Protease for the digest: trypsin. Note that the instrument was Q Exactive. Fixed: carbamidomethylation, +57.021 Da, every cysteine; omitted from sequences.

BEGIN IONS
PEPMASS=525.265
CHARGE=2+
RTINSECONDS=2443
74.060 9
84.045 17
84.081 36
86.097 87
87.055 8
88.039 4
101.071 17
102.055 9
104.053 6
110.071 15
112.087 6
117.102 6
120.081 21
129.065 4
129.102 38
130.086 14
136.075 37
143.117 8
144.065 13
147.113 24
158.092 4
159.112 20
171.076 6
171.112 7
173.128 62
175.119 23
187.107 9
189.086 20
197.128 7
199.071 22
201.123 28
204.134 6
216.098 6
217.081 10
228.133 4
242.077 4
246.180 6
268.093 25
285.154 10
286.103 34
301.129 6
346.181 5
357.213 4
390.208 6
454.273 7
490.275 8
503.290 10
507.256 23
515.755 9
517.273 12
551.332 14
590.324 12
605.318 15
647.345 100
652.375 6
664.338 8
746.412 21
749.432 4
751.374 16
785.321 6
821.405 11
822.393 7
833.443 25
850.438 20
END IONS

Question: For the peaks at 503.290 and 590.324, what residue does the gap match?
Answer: The spacing comes out at 87.034. That corresponds to serine (S), residue mass 87.032.

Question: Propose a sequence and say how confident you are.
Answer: DTSVGSLSQR [0.99]

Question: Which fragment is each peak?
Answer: 74.06 [imm. T], 84.05 [imm. Q-NH3], 86.10 [imm. L/I], 88.04 [a1], 101.07 [imm. Q], 112.09 [imm. R-NH3], 158.09 [y1-NH3], 175.12 [y1], 189.09 [a2], 199.07 [b2-H2O], 217.08 [b2], 286.10 [b3-H2O], 357.21 [int. VGSL], 390.21 [y3], 503.29 [y4], 590.32 [y5], 647.35 [y6], 746.41 [y7], 833.44 [y8]

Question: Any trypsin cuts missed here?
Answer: There are none.